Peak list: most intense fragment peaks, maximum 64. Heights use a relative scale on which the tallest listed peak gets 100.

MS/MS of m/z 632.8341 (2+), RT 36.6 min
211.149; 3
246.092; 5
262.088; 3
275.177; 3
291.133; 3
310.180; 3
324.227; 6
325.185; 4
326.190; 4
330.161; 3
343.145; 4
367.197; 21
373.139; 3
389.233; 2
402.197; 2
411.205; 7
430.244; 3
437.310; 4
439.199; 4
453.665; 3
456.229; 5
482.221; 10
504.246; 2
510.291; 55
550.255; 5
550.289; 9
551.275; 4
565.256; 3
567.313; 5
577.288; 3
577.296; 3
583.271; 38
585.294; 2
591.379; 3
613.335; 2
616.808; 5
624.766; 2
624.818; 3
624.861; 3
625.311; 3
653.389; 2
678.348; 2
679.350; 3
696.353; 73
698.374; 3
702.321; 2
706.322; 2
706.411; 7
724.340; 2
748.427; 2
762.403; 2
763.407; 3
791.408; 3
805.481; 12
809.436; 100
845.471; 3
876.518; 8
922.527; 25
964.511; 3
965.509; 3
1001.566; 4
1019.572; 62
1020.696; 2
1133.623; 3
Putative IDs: {"MNPLLLTDGYK": "99%"}
Formula: C57H93N13O17S; Matched intensity: 74%; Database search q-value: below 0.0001
Assignments:
310.180 y2 +YK
367.197 y3 +G
482.221 y4 +D
583.271 y5 +T
696.353 y6 +L
809.436 y7 +L
922.527 y8 +L
1019.572 y9 +P
510.291 y9(2+)
1133.623 y10 +N
567.313 y10(2+)
246.092 b2 +MN
343.145 b3 +P
456.229 b4 +L
565.256 y5-18
678.348 y6-18
1001.566 y9-18
439.199 b4-17
324.227 PLL internal
325.185 NPL internal
437.310 PLLL internal
653.389 PLLLTD internal

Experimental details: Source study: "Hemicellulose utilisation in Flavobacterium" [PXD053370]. The sample was sourced from Flavobacterium sp. F52. Conditions of this sample: material: whole cells; medium: minimal A medium with glucose. Digestion: trypsin. Analysis was carried out on Orbitrap Fusion.